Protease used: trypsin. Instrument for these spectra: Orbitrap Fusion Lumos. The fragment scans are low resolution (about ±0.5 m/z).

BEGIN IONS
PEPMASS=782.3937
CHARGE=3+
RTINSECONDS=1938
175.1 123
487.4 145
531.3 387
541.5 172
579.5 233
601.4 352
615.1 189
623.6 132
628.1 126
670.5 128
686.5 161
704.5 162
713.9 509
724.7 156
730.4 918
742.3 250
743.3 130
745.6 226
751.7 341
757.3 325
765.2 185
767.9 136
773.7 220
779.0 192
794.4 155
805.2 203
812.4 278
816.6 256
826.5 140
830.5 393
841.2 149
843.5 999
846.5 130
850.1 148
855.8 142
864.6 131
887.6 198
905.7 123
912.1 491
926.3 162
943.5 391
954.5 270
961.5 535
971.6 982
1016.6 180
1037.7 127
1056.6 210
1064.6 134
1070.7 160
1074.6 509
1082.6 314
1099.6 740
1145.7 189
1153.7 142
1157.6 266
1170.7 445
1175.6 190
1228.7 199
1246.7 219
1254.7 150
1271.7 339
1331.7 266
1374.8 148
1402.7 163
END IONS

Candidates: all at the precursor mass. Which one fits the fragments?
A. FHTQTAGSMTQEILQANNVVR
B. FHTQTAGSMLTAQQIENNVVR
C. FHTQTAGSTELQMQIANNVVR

Candidate B. Count of matched b and y ions: 11 for A, 20 for B and 8 for C.

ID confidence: 99%
Fragment annotation: 175.1 y1 | 487.4 y4 | 579.5 b11-H2O(2+) | 601.4 y5 | 686.5 b6 | 730.4 y6 | 751.7 b14(2+) | 812.4 b8-H2O | 826.5 y7-NH3 | 830.5 b8 or y15(2+) | 843.5 y7 | 943.5 b9-H2O | 954.5 y8-NH3 | 961.5 b9 | 971.6 y8 | 1056.6 b10-H2O | 1074.6 b10 | 1082.6 y9-NH3 | 1099.6 y9 | 1153.7 y10-NH3 | 1157.6 b11-H2O | 1170.7 y10 | 1175.6 b11 | 1228.7 b12-H2O | 1246.7 b12 | 1254.7 y11-NH3 | 1271.7 y11 | 1374.8 b13